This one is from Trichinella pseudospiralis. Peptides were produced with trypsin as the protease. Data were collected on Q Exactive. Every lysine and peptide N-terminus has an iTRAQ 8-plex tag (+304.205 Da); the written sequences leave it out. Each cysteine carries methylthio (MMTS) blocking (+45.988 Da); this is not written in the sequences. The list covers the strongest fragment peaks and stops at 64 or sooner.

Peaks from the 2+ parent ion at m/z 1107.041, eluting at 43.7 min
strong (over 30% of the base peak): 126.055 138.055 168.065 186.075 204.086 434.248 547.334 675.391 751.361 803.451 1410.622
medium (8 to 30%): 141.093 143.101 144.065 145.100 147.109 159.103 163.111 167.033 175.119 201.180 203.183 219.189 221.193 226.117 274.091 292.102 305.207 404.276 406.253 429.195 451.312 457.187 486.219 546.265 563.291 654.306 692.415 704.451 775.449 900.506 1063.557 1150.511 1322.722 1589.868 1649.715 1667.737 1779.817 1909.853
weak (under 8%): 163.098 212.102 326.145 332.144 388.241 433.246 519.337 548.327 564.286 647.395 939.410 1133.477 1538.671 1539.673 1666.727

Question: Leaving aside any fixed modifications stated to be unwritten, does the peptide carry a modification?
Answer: No, nothing to report.

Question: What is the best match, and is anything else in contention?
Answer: EIQQPYPNNMMPQYR 0.99

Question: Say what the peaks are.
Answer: 175.12 -> y1 +R | 563.29 -> y4 +PQY | 939.41 -> y7 +NMM | 1150.51 -> y9 +PN | 1410.62 -> y11 +PY | 1538.67 -> y12 +Q | 1666.73 -> y13 +Q | 1779.82 -> y14 +I | 434.25 -> b1 +E | 547.33 -> b2 +I | 675.39 -> b3 +Q | 803.45 -> b4 +Q | 900.51 -> b5 +P | 1063.56 -> b6 +Y | 546.27 -> y4-NH3 | 1133.48 -> y9-NH3 | 1649.72 -> y13-NH3 | 406.25 -> a1 | 519.34 -> a2 | 647.40 -> a3 | 326.15 -> internal PNN | 1667.74 -> y13 13C

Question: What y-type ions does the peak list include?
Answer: y1, y4, y7, y9, y11, y12, y13 and y14.